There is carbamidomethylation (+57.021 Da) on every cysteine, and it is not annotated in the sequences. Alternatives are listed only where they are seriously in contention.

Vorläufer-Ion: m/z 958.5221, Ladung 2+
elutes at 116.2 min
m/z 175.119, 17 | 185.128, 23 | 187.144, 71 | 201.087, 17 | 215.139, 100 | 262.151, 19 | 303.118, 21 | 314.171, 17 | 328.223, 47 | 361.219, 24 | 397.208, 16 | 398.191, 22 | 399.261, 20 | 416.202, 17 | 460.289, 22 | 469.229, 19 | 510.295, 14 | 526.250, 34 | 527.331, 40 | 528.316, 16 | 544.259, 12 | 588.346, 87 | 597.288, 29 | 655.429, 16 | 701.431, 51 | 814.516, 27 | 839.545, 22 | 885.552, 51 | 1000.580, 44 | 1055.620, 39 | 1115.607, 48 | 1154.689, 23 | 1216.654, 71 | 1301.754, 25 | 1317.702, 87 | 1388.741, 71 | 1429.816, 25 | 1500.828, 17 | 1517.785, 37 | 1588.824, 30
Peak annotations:
175.119	y1+
262.151	y2+
361.219	y3+
460.289	y4+
588.346	y6+
701.431	y7+
814.516	y8+
885.552	y9+
1000.580	y10+
1115.607	y11+
1216.654	y12+
1317.702	y13+
1388.741	y14+
1517.785	y15+
1588.824	y16+
215.139	b2+
328.223	b3+
399.261	b4+
510.295	b5-H2O+
187.144	a2+
185.128	int LA
201.087	int AE
314.171	int LAE
Call: TLLAEATTDN[Deamidated]ALIGAVVSR (confident)
PTMs: deamidation on N10
Calculated monoisotopic mass: 1915.0262 Da
Error: +1.8 ppm
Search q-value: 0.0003
Protein: ATP synthase epsilon chain (atpC, A0AAI8QHB2)
Position in protein: 103-121
Neutral mass: 1915.030 Da

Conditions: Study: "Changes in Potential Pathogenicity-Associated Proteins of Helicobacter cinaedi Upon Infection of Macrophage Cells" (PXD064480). The sample material stems from Helicobacter cinaedi CCUG 18818 = ATCC BAA-847. The sample: strain: ATCC BAA-847. Enzyme used for proteolysis: trypsin. The data come from Q Exactive HF.